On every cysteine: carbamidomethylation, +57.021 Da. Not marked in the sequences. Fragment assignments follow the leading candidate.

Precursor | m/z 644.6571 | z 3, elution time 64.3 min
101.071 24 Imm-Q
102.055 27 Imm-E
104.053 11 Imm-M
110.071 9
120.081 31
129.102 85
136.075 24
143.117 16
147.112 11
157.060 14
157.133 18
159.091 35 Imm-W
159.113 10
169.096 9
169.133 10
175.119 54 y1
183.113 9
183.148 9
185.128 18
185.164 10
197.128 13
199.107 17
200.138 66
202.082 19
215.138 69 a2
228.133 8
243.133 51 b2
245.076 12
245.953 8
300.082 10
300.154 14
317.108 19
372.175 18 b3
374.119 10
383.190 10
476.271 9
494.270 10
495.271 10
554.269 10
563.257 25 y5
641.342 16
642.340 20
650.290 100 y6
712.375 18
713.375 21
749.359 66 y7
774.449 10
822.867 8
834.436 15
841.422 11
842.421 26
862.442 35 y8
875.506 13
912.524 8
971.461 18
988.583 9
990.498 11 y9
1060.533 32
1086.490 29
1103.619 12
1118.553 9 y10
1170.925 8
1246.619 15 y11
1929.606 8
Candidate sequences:
- IEEWKQQQLVSGMAER - 0.99
Mods: none; Molecular formula: C83H134N24O27S; Error: -3.9 ppm; Intensity explained: 40%; Backbone bonds with an ion: 10 of 15; Protein match: Formin-binding protein 4 (FNBP4, Q8N3X1); Residues: 978-993; Organism: Homo sapiens; Neutral mass: 1930.949 Da

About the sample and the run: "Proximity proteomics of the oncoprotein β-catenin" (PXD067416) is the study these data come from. The sample was prepared from Homo sapiens. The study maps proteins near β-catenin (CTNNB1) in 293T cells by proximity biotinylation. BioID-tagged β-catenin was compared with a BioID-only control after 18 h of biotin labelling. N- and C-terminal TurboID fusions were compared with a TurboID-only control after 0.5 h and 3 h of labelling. Experimental condition: strain: HEK293T; material: cells, streptavidin pull-down of biotinylated proteins; treatment: biotin; dose: 500 µM biotin; time: 3 h biotin labelling; medium: DMEM with 10% fetal bovine serum. Proteolysis was carried out with trypsin. Acquisition details: instrument LTQ Orbitrap Velos, fragmentation HCD.